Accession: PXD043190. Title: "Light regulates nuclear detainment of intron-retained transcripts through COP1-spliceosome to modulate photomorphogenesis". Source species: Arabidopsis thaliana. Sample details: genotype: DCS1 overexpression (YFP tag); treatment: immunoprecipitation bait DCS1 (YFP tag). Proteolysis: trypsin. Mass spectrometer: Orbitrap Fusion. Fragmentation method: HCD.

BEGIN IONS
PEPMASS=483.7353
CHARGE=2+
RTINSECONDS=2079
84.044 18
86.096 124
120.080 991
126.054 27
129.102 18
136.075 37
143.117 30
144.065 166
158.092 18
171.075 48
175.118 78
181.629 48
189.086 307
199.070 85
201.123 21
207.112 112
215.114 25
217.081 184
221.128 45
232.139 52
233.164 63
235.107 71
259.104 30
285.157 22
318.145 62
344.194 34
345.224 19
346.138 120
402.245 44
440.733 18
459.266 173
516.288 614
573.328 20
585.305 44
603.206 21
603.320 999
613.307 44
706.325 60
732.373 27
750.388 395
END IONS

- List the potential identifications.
  DTFSGGGIGR
Match confidence: 99%
Other contenders: none in contention

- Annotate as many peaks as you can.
  86.096 -> imm(L/I); 120.080 -> imm(F); 158.092 -> y1-NH3; 175.118 -> y1; 189.086 -> a2; 199.070 -> b2-H2O; 207.112 -> internal FS-CO; 215.114 -> y2-NH3; 217.081 -> b2; 232.139 -> y2; 235.107 -> internal FS; 259.104 -> internal SGGG; 285.157 -> internal GGGI; 345.224 -> y3; 346.138 -> b3-H2O; 402.245 -> y4; 459.266 -> y5; 516.288 -> y6; 585.305 -> y7-H2O; 603.320 -> y7; 732.373 -> y8-H2O; 750.388 -> y8

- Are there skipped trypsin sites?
  Missed sites: 0.

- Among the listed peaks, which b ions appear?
  b2.

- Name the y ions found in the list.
  y1, y2, y3, y4, y5, y6, y7 and y8.

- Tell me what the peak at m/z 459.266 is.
  mz=459.266; ion=y5; description=the last 5 residues (GGIGR), charge 1+